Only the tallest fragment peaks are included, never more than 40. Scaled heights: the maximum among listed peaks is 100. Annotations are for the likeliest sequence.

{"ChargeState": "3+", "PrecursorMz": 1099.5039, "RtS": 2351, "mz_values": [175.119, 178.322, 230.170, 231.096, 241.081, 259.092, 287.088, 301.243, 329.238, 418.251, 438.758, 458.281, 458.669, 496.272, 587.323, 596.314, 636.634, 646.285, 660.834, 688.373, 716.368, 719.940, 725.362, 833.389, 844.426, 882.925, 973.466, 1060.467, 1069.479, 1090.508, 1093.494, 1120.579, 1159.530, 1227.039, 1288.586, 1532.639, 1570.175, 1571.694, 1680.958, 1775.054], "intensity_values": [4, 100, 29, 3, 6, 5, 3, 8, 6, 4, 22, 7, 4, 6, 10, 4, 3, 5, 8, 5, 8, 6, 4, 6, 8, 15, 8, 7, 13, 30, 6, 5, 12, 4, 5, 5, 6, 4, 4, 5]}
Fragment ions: 230.170 (tag ion), 438.758 (y6²⁺), 882.925 (y14²⁺), 1069.479 (y17²⁺), 1159.530 (b8), 587.323 (b3), 301.243 (a1), 973.466 (b6), 844.426 (b5), 716.368 (b4), 660.834 (y10²⁺), 458.281 (b2), 1060.467 (y17-H2O²⁺), 833.389 (y13²⁺), 241.081 (internal-EE-H2O), 1093.494 (p-H2O³⁺), 329.238 (b1), 496.272 (y7²⁺), 1532.639 (b11), 259.092 (internal-EE), 688.373 (a4), 1120.579 (y8), 1227.039 (y20²⁺), 725.362 (y11²⁺), 596.314 (y9²⁺), 231.096 (internal-EE-CO)
Leading candidate: [+229.1629]-VEEEQEADEEDVSEEEAEDREGASK[+229.1629] 0.99
Mods: a TMT 6/10/11-plex tag on the N-terminus and a TMT 6/10/11-plex tag on K25; Elemental formula: C127[13C]8H212N32[15N]2O61; Theoretical neutral mass: 3295.4741 Da; Matched intensity: 54%; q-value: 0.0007; Taxon: Mus musculus

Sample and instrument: Sample organism: Mus musculus. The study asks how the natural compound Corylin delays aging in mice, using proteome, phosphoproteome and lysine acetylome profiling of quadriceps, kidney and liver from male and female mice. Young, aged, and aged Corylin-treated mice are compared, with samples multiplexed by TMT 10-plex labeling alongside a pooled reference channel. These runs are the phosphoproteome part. Experimental condition: strain: C57BL/6J; material: quadriceps muscle; extract: TiO2 phosphopeptide enrichment (acetyl-lysine flow-through); sex: male; mixed groups: young, aged, aged + Corylin, pooled reference. Protease used: trypsin. Spectra were acquired on Orbitrap Fusion Lumos.